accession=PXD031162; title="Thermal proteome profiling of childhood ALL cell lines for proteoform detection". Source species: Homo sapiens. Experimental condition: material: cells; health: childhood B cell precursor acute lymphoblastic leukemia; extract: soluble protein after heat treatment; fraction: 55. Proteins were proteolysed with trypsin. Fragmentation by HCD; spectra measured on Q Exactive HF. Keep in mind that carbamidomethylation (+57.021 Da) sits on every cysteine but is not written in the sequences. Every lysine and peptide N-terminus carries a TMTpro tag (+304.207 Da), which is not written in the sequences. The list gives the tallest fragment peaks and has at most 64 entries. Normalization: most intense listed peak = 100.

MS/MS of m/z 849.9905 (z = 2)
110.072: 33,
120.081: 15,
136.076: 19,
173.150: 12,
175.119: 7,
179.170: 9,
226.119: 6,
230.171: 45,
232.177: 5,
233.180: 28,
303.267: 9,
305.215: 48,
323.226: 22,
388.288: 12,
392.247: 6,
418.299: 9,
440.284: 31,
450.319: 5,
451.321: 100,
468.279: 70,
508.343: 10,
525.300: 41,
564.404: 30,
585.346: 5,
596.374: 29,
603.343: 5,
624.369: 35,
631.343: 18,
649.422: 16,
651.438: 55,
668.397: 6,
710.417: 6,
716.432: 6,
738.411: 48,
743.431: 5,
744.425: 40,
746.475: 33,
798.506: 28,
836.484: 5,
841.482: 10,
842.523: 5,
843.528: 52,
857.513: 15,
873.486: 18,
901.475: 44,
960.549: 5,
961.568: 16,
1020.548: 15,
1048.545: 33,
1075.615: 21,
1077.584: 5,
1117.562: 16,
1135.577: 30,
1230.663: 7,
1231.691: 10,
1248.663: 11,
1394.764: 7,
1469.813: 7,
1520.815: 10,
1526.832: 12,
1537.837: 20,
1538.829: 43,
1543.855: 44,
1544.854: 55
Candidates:
#1 YGVNYFSIK | 99%
PTMs: only the fixed ones; Theoretical neutral mass: 1697.9638 Da; Precursor error: +1.6 ppm; Matched intensity: 54%; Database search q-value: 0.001; From protein: Moesin (MSN, P26038); Residues: 201-209; Organism: Homo sapiens; Specificity: one end was not made by the enzyme; Stretches of unproven order: none
Fragment annotation: 451.321 [y1] | 564.404 [y2] | 651.438 [y3] | 798.506 [y4] | 961.568 [y5] | 1075.615 [y6] | 468.279 [b1] | 525.300 [b2] | 624.369 [b3] | 738.411 [b4] | 901.475 [b5] | 1048.545 [b6] | 1135.577 [b7] | 1248.663 [b8] | 1117.562 [b7-H2O] | 440.284 [a1] | 596.374 [a3] | 710.417 [a4] | 873.486 [a5] | 1020.548 [a6] | 841.482 [parent-NH3++] | 120.081 [imm(F)] | 136.076 [imm(Y)] | 305.215 [whole tag]